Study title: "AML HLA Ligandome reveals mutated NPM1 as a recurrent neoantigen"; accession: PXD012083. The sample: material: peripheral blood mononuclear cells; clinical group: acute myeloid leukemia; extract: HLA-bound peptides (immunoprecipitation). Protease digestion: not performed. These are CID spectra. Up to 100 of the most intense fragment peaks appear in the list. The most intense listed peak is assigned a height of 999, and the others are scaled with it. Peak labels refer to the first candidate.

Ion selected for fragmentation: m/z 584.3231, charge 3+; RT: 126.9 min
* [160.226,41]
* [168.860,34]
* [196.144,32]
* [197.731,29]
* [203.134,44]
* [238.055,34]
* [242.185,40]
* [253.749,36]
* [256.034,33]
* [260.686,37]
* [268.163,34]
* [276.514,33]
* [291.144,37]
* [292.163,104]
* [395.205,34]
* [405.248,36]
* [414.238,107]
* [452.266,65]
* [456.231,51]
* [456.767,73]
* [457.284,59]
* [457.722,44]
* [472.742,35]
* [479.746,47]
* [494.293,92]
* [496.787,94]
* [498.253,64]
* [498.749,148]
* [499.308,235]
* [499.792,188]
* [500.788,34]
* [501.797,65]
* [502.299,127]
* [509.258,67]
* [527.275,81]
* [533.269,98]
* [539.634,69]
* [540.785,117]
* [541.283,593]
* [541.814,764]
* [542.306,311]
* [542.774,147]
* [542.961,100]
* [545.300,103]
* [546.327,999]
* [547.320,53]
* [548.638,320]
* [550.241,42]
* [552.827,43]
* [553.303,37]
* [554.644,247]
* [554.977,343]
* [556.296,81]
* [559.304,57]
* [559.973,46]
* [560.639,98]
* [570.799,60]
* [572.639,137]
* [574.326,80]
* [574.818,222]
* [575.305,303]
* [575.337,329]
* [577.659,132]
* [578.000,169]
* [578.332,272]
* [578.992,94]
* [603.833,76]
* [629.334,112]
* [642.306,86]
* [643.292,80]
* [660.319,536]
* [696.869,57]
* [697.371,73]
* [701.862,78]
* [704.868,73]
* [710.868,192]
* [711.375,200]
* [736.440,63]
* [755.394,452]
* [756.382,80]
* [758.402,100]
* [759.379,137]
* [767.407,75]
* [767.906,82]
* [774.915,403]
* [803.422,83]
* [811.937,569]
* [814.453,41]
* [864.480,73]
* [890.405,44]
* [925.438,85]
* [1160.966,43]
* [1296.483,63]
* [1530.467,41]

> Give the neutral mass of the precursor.
It is 1749.947 Da, since (m/z − 1.00728) × 3 gives that value.

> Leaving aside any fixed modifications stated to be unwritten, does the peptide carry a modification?
Modifications to report: none.

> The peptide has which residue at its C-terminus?
Alanine, A.

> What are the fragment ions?
242.19: b2; 405.25: internal IYK; 494.29: y4; 496.79: y8 2+; 527.28: b5-H2O; 545.30: b5; 546.33: y9 2+; 578.33: parent-H2O 3+; 603.83: y10 2+; 629.33: b11 2+; 642.31: b6-H2O; 643.29: b6-NH3; 660.32: b6; 701.86: b12-H2O 2+; 704.87: y12 2+; 710.87: b12 2+; 711.38: b12 2+ M+1; 755.39: y13 2+; 759.38: b7; 774.92: b13 2+; 803.42: y14-NH3 2+; 811.94: y14 2+; 864.48: y7

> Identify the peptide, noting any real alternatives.
KLTSDDVKEQIYKLA
Assignment confidence: very high, 99%

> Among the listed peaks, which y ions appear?
y4, y7, y8, y9, y10, y12, y13 and y14.